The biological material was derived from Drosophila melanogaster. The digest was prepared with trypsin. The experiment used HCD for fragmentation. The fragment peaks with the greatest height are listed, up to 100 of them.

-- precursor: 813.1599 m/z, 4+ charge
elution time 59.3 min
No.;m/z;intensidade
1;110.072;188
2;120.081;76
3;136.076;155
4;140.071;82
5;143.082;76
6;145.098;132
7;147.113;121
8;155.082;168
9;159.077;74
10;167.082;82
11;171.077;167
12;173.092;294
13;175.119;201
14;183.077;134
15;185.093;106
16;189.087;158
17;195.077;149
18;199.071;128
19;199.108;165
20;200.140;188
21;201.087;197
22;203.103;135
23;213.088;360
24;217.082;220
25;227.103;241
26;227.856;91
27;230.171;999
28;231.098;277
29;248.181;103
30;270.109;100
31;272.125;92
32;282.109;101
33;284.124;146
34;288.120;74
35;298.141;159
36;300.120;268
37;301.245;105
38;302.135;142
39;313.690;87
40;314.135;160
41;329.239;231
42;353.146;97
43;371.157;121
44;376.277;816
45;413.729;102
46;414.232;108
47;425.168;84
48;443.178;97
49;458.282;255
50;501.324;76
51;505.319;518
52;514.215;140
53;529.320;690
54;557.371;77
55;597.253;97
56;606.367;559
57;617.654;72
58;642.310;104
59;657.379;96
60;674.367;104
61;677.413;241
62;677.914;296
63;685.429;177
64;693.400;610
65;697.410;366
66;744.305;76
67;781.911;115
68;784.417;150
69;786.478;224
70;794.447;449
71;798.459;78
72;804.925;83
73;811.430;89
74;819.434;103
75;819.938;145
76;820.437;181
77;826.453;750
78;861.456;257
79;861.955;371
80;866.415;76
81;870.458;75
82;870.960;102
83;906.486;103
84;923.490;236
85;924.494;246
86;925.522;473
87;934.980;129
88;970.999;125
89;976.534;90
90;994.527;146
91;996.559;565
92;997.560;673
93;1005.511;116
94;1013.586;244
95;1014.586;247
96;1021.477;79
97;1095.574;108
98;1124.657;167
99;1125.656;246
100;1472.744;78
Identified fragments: 376.277: y1 +K(tmt), 505.319: y2 +E, 606.367: y3 +T, 693.400: y4 +S, 794.447: y5 +T, 923.490: y6 +E, 994.527: y7 +A, 1095.574: y8 +T, 1124.657: b9, 819.434: b14^2+, 230.171: tag ion, 819.938: b14^2+ M+1, 820.437: b14^2+ M+2, 924.494: y6 M+1
Hits:
  VEAPAEVAK(tmt)PESEATEASETAETSTEK(tmt) (confidence 90%)
Theoretical neutral mass: 3248.6189 Da; Precursor error: -2.6 ppm; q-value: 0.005; Organism: Drosophila melanogaster; Measured neutral mass: 3248.610 Da; Residues the ladder does not order: V1-K9, P10-A14, T15-E19